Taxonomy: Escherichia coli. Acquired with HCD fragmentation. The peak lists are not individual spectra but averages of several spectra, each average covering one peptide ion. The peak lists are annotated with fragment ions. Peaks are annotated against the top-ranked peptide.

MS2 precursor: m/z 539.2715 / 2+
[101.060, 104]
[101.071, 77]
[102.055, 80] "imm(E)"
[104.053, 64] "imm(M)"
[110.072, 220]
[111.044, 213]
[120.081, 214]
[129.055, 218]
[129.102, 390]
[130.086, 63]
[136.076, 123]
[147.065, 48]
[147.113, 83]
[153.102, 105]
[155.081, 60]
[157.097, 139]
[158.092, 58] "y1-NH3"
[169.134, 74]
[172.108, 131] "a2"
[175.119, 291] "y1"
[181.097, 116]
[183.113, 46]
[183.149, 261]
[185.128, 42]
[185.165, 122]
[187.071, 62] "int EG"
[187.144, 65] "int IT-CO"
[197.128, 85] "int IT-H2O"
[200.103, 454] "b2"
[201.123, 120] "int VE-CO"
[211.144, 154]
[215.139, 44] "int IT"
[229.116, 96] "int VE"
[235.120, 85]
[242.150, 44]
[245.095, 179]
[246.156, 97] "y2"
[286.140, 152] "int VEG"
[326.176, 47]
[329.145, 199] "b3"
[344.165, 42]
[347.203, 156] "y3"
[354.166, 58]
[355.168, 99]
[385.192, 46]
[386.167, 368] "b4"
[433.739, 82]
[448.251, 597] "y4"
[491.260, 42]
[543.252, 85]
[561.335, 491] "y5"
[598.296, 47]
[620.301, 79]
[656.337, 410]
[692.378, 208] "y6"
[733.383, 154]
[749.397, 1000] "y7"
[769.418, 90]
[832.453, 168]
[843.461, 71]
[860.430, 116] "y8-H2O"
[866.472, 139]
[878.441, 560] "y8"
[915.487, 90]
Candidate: (+43.01)-GVEGMITTAR - confident, 99%
Mods: carbamylation on the N-terminus
Intensity explained: 53%
Cleavages seen: 8 of 9
Protein match: CTP synthase (pyrG, P0A7E5)
Location: 357-366
Residues whose order the peaks leave open: G1-V2